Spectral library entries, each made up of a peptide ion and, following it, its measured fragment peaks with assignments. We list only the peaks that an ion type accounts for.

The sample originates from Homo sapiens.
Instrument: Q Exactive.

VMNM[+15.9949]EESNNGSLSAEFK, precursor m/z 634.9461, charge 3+
952.472   8 y9;
838.437   45 y8;
820.423   7 y8-H2O;
781.418   27 y7;
750.272   5 b6;
694.376   53 y6;
621.237   17 b5;
581.294   100 y5;
520.169   5 internal NM[+15.9949]EE;
494.265   26 y4;
492.194   16 b4;
423.224   8 y3;
405.214   13 y3-H2O;
391.131   6 internal NM[+15.9949]E;
345.160   4 b3;
294.182   64 y2;
288.119   18 internal SAE;
277.085   4 internal M[+15.9949]E;
276.169   5 y2-H2O;
262.086   20 internal NM[+15.9949];
246.090   4 internal MN;
231.116   15 b2;
203.122   44 a2;
201.124   4 internal SL;
173.129   6 internal SL-CO;
159.076   14 internal SA;
147.113   28 y1;
141.066   6 internal SA-H2O;
131.082   5 internal SA-CO
Confidence: almost certain

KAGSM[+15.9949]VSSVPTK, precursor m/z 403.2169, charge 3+
618.349   18 y6;
590.297   5 b6;
562.307   4 a6;
531.315   11 y5;
526.298   3 b6-CH4SO;
491.230   17 b5;
473.219   4 b5-H2O;
444.286   7 y4;
427.232   17 b5-CH4SO;
345.214   100 y3;
344.195   14 b4;
327.205   12 y3-H2O;
326.184   16 b4-H2O;
248.161   27 y2;
246.118   3 b5(2+);
237.113   8 b5-H2O(2+);
230.151   7 y2-H2O;
199.108   17 internal PT;
187.108   4 internal VS;
173.111   5 y3(2+);
171.114   13 internal PT-CO;
159.114   5 internal VS-CO;
147.113   40 y1;
130.087   25 y1-NH3;
129.103   35 y1-H2O;
101.108   3 a1;
84.082   55 imm. K-NH3
Confidence: almost certain